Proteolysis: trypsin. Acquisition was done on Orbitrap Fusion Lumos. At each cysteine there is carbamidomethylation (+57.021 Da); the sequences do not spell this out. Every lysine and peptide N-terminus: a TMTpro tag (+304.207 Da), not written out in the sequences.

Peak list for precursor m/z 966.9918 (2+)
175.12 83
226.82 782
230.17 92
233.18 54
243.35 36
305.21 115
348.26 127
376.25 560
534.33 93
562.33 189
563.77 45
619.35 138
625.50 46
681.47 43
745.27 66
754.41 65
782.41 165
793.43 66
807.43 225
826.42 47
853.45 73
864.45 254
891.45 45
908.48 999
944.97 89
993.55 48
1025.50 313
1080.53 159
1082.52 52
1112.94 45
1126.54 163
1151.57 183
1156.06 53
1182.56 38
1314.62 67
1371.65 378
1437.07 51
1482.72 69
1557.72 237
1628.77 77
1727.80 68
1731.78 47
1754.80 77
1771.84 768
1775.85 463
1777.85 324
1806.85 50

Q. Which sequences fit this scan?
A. AWGYAGDTPTTGIYR
Estimated probability: 99%

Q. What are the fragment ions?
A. 175.12 [y1] | 305.21 [whole tag] | 348.26 [a1] | 376.25 [b1] | 534.33 [a2] | 562.33 [b2] | 619.35 [b3] | 754.41 [a4] | 782.41 [b4] | 807.43 [y7] | 853.45 [b5] | 891.45 [y8-NH3] | 908.48 [y8] | 1025.50 [b7] | 1080.53 [y10] | 1126.54 [b8] | 1151.57 [y11] | 1314.62 [y12] | 1371.65 [y13] | 1482.72 [b12] | 1557.72 [y14]

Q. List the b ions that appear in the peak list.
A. b1, b2, b3, b4, b5, b7, b8 and b12.